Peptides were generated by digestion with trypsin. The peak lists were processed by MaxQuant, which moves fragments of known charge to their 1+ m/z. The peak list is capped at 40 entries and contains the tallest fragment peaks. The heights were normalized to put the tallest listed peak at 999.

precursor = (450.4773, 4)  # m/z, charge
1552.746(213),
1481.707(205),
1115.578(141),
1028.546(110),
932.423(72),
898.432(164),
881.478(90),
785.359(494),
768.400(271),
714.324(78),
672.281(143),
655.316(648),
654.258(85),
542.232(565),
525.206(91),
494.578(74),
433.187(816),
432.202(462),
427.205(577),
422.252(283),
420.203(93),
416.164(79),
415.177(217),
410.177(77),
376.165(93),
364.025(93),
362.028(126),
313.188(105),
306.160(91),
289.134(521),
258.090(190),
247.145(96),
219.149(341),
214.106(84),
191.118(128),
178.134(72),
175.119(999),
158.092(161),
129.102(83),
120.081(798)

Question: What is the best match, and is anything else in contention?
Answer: VFAGGDHSFLIIDHDR [99%]

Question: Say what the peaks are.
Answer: 120.081 [Imm-F], 158.092 [y1-NH3], 175.119 [y1], 214.106 [y3^2], 219.149 [a2], 247.145 [b2], 410.177 [y3-NH3], 427.205 [y3], 494.578 [y13^3], 525.206 [y4-NH3], 542.232 [y4], 655.316 [y5], 768.400 [y6], 881.478 [y7], 1028.546 [y8], 1115.578 [y9], 1481.707 [y13], 1552.746 [y14]

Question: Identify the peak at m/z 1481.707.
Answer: Ion y13 is the peak at m/z 1481.707: the last 13 residues (GGDHSFLIIDHDR), charge 1+.

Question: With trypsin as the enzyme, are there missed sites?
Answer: It has none.

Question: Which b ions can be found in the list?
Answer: b2.